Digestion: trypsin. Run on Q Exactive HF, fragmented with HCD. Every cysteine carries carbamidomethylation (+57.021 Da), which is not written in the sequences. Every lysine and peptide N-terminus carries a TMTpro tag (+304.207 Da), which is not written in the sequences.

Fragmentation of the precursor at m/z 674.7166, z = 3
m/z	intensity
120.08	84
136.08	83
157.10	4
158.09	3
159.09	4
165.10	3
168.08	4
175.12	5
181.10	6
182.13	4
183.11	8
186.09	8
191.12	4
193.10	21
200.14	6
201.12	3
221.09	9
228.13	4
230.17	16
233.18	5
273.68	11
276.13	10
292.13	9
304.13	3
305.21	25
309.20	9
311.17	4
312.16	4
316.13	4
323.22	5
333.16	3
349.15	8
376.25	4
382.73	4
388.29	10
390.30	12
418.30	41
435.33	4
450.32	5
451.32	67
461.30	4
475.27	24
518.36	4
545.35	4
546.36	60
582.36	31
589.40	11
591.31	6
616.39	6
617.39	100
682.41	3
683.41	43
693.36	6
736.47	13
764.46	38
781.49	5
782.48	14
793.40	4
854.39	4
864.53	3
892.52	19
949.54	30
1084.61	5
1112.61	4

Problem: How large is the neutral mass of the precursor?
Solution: (m/z − 1.00728) × 3 = 2021.128 Da.

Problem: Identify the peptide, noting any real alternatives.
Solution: LQAFQGYQVTMK (prob. 0.99)

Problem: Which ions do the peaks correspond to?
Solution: 451.32 = y1 | 582.36 = y2 | 683.41 = y3 | 782.48 = y4 | 418.30 = b1 | 546.36 = b2 | 617.39 = b3 | 764.46 = b4 | 892.52 = b5 | 949.54 = b6 | 1112.61 = b7 | 382.73 = y4-H2O 2+ | 390.30 = a1 | 518.36 = a2 | 589.40 = a3 | 736.47 = a4 | 864.53 = a5 | 1084.61 = a7 | 158.09 = internal-QG-CO | 183.11 = internal-VT-H2O | 186.09 = internal-QG | 193.10 = internal-GY-CO | 200.14 = internal-QV-CO | 201.12 = internal-VT | 221.09 = internal-GY | 228.13 = internal-QV | 276.13 = internal-FQ | 292.13 = internal-YQ | 333.16 = internal-FQG | 349.15 = internal-QGY | 120.08 = immonium F | 136.08 = immonium Y | 305.21 = cleaved tag

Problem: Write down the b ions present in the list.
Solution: b1, b2, b3, b4, b5, b6 and b7.

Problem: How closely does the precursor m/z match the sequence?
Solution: The m/z should be 674.7161 in theory, so the error is +0.7 ppm.

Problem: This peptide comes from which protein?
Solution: Ornithine transcarbamylase, mitochondrial (Otc, P00481), residues 278 to 289.